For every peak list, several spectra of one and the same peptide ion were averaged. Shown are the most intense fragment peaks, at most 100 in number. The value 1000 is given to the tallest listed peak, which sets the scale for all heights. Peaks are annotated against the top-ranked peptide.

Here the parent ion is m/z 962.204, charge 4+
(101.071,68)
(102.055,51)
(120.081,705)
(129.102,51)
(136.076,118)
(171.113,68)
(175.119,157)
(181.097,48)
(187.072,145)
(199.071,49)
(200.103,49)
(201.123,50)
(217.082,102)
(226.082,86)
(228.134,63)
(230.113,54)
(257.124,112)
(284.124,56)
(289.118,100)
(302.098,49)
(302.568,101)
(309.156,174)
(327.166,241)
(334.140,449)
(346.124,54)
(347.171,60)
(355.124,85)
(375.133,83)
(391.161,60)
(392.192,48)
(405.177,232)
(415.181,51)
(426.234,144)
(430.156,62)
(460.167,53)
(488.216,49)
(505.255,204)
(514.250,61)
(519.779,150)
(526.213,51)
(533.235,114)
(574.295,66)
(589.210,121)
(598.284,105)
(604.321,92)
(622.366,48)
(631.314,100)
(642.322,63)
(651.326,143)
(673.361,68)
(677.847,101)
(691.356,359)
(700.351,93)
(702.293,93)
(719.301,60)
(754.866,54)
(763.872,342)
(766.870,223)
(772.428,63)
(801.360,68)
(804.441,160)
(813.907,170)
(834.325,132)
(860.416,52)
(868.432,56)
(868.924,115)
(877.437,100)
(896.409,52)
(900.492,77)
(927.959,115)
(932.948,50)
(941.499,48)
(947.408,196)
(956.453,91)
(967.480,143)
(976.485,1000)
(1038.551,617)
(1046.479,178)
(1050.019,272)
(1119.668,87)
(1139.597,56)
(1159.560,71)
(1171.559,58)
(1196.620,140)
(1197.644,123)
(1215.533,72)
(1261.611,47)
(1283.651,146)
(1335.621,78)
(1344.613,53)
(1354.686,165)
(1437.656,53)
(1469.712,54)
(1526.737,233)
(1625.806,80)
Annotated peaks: y(1) +R = 175.119, y(4) +GC[+57.0215]I = 505.255, y(5) +V = 604.321, y(6) +S = 691.356, y(7) +L = 804.441, y(8) +H = 941.499, y(9) +P = 1038.551, y(9) 2+ = 519.779, y(10) +T = 1139.597, y(11) +G = 1196.620, y(12) +S = 1283.651, y(13) +A = 1354.686, y(13) 2+ = 677.847, y(14) +D = 1469.712, y(15) +G = 1526.737, y(15) 2+ = 763.872, y(16) +V = 1625.806, y(17) 2+ +Q = 877.437, y(18) 2+ +T = 927.959, y(19) 2+ +P = 976.485, y(19) 3+ = 651.326, y(20) 2+ +F = 1050.019, y(20) 3+ = 700.351, y(22) 2+ +NE = 1171.559, y(25) 3+ +SEE = 896.409, b(2) +DA = 187.072, b(3) +F = 334.140, b(4) +A = 405.177, b(5) +Q = 533.235, b(7) +GE = 719.301, b(8) +D = 834.325, b(9) +I = 947.408, b(10) +V = 1046.479, b(11) +L = 1159.560, y(15)-H2O 2+ = 754.866, y(17)-H2O 2+ = 868.432, y(17)-NH3 2+ = 868.924, y(19)-H2O 2+ = 967.480, internal-SE-H2O = 199.071, internal-AQ = 200.103, internal-LS = 201.123, internal-SE = 217.082, internal-QV = 228.134, internal-TQ = 230.113, internal-AQG = 257.124, internal-GED = 302.098, internal-PTQ-H2O = 309.156, internal-PTQ = 327.166, internal-SEE = 346.124, internal-FAQ = 347.171, internal-NEF = 391.161, internal-GEDI = 415.181, internal-PTQV = 426.234, internal-QGED = 430.156, internal-SEEN = 460.167, internal-NEFP = 488.216, internal-PTQVGD = 598.284, imm Q = 101.071, imm E = 102.055, imm F = 120.081
Call: DAFAQGEDIVLSEENEFPTQVGDASGTPHLSVGC[+57.0215]IR (secure, 99%)
Modifications: carbamidomethylation on C34
Formula: C164H253N45O60S
Monoisotopic mass: 3844.7850 Da
Matched intensity: 77%
Backbone bonds with an ion: 28 of 35

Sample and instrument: Biological source: Escherichia coli. Fragmentation technique: HCD.